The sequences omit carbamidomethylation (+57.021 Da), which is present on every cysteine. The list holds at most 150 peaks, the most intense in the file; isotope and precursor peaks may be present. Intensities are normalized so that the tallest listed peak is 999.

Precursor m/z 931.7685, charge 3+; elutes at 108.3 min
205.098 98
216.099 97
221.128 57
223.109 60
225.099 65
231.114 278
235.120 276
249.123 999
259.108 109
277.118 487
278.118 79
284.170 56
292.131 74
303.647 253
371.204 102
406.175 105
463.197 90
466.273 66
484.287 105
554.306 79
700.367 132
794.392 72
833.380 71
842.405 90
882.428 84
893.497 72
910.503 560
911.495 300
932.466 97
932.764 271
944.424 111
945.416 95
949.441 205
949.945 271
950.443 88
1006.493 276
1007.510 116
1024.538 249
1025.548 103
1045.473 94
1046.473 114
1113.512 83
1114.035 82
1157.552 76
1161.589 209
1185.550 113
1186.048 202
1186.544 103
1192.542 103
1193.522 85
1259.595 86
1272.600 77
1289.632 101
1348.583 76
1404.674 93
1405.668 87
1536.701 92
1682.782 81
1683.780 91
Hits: {"EFFGSSQLSQFMDQHNPLSELSHK": "99%"}
Modifications: none
Molecular formula: C123H181N33O40S
Monoisotopic mass: 2792.2864 Da
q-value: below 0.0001
Protein match: DNA-directed RNA polymerase subunit beta (rpoB, Q8DS46)
Residues: 464-487
Protein's organism: Streptococcus mutans
Observed mass: 2792.284 Da
Order not shown by the fragments: E1-F2, G4-S5, S6-L8, S9-Q10, F11-M12, P17-L18, S19-E20, H23-K24
Peak identities: 205.098 (int. FG); 216.099 (int. SQ); 225.099 (int. SH); 249.123 (a2); 259.108 (b2-H2O); 277.118 (b2); 284.170 (y2); 371.204 (y3); 406.175 (b3-H2O); 463.197 (b4-H2O); 466.273 (y4-H2O); 484.287 (y4); 700.367 (y6); 833.380 (y14-NH3²⁺); 910.503 (y8); 949.441 (y16²⁺); 949.945 (y16²⁺ iso1); 950.443 (y16²⁺ iso2); 1007.510 (y9-NH3); 1024.538 (y9); 1025.548 (y9 iso1); 1113.512 (y19²⁺); 1161.589 (y10); 1185.550 (y21²⁺); 1186.048 (y21²⁺ iso1); 1186.544 (y21²⁺ iso2); 1289.632 (y11); 1404.674 (y12); 1405.668 (y12 iso1); 1682.782 (y14); 1683.780 (y14 iso1)

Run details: The sample material stems from Streptococcus mutans serotype C. Conditions of this sample: material: cytoplasmic membrane; medium: Terleckyj defined medium; genotype: srtA deletion. Digestion was done with trypsin. The experiment used Q Exactive HF as its mass spectrometer.